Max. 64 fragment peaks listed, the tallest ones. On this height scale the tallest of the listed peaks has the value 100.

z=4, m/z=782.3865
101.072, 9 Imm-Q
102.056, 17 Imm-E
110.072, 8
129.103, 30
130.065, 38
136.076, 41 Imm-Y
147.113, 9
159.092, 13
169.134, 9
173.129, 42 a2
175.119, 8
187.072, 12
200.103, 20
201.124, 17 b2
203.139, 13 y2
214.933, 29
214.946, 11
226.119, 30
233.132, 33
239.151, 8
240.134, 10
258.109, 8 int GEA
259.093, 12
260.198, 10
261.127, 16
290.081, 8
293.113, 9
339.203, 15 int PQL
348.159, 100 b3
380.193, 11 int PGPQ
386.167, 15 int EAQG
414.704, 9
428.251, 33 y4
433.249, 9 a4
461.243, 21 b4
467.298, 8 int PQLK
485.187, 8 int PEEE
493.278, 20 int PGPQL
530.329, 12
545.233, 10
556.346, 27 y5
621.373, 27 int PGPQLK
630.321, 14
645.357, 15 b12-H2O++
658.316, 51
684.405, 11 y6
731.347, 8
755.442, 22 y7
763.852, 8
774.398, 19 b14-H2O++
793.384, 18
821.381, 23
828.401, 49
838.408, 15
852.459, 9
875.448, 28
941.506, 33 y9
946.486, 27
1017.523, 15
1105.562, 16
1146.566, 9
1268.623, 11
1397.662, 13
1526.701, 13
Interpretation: TVM[+15.9949]IPGPQLKPEEEYEEAQGEAQKPQLA [90%]
Modifications: oxidation on M3
Elemental formula: C136H216N34O48S
Cleavages seen: 9 of 27
From protein: Large ribosomal subunit protein mL45 (MRPL45, Q9BRJ2)
Protein positions: 279-306
Precursor neutral mass: 3125.517 Da
Order not fixed by the main ion series: T1-V2, P5-Q19, G20-E21, P25-Q26, L27-A28

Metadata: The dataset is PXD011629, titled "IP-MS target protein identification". Sample conditions: material: SDS-PAGE gel band of immunoprecipitate; treatment: immunoprecipitation with monoclonal antibody; extract: antibody pull-down, in-gel digest. Cleaved with trypsin. MS/MS fragmentation: HCD.